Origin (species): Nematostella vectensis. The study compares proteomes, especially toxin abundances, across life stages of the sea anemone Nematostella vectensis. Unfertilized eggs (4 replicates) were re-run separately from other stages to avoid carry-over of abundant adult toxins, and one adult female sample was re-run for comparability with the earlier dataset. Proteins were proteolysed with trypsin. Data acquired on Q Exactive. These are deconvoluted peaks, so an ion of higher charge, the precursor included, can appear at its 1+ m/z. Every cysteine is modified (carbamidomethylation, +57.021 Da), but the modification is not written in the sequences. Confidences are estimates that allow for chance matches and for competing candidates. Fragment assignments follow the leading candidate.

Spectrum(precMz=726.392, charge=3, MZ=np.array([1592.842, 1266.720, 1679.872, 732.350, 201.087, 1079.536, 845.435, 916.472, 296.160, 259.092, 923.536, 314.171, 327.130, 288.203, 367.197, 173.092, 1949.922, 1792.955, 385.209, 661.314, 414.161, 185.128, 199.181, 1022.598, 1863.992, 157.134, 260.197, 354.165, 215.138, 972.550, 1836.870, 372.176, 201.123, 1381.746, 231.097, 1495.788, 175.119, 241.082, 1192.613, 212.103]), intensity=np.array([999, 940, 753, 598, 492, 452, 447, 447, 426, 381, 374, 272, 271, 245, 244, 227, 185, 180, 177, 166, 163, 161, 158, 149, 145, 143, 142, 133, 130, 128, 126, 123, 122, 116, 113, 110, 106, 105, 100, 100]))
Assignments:
* 260.197 = y2 +IK
* 923.536 = y8
* 1022.598 = y9 +V
* 1266.720 = y11 +PF
* 1381.746 = y12 +D
* 1495.788 = y13 +N
* 1592.842 = y14 +P
* 1679.872 = y15 +S
* 1792.955 = y16 +L
* 1863.992 = y17 +A
* 201.087 = b2 +EA
* 314.171 = b3 +L
* 385.209 = b4 +A
* 296.160 = b3-H2O
* 367.197 = b4-H2O
* 173.092 = a2
* 157.134 = AL-CO internal
* 185.128 = AL internal
* 201.123 = LS internal
* 212.103 = PN internal
* 327.130 = PND internal
* 414.161 = SPND internal
Suggested sequence: EALALSPNDPFVHQELGVIK (0.99)
Molecular formula: C99H157N25O30
Calculated mass: 2176.1528 Da
Matched intensity: 62%
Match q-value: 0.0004
Protein: Cell division cycle protein 16 homolog (NEMVEDRAFT_v1g181564, A7RT01)
Position in protein: 389-408
Measured neutral mass: 2176.154 Da
Stretches of unproven order: E1-A2, P10-F11, H13-V18, I19-K20